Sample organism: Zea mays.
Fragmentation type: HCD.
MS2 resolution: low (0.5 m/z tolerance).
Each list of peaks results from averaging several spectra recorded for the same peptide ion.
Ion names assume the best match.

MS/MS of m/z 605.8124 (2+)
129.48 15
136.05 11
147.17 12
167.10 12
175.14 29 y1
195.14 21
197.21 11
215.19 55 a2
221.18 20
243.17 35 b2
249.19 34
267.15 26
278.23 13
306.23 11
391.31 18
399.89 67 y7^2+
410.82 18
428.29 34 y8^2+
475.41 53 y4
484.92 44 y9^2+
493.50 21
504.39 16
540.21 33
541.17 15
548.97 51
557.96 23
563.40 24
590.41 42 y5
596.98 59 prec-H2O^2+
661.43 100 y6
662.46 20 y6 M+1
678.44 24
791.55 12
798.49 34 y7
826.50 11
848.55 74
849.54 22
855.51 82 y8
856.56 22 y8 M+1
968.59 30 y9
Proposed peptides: {"ELLGHADSNVR": "99%"}
Mods: none
Theoretical neutral mass: 1209.6102 Da
Intensity explained: 56%
Backbone bonds with an ion: 7 of 10